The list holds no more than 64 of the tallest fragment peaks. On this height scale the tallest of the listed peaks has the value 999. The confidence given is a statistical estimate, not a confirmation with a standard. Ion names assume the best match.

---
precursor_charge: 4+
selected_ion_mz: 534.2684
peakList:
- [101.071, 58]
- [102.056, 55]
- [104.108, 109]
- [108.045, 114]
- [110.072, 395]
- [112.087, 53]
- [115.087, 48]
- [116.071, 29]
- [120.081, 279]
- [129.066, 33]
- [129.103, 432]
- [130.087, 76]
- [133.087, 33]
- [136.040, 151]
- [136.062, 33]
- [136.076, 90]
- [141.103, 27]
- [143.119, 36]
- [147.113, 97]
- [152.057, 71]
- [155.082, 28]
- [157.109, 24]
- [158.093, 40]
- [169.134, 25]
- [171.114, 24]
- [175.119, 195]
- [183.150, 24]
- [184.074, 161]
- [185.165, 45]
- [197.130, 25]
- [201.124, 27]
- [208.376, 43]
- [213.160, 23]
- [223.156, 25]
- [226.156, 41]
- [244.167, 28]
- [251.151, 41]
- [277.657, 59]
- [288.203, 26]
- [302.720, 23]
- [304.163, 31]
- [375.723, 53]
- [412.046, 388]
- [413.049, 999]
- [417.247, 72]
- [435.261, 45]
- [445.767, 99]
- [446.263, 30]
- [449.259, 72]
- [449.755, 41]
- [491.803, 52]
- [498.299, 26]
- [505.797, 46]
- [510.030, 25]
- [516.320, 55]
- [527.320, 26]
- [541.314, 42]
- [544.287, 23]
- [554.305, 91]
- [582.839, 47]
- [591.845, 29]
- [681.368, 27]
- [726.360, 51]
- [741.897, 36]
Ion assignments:
175.119 → y1 +R
304.163 → y2 +E
417.247 → y3 +L
554.305 → y4 +H
277.657 → y4^2
726.360 → y6 +GD
157.109 → y1-18
158.093 → y1-17
375.723 → b7-98^2
449.259 → b8-98^2
505.797 → b9-98^2
541.314 → b10-98^2
591.845 → b11-98^2
741.897 → b14-98^2
101.071 → immonium Q
102.056 → immonium E
110.072 → immonium H
112.087 → immonium R-17
120.081 → immonium F
Likeliest peptide: RAS[Phospho]RPLSFIATQGDHLER (confidence 0.70) or RASRPLS[Phospho]FIATQGDHLER (confidence 0.25)
The site of the modification is ambiguous.
Species: Neurospora crassa
Measured neutral mass: 2133.044 Da

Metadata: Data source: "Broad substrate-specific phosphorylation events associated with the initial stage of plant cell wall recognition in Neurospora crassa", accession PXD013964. Taxon: Neurospora crassa. Recorded for this sample: strain: FGSC 2489; genotype: wild type; medium: Vogel's salts, pre-grown on 2% sucrose; treatment: D-xylose; dose: 2 mM; time: 2 minute; extract: IMAC phosphopeptide enrichment. For digestion, trypsin was used. Data were collected on Q Exactive.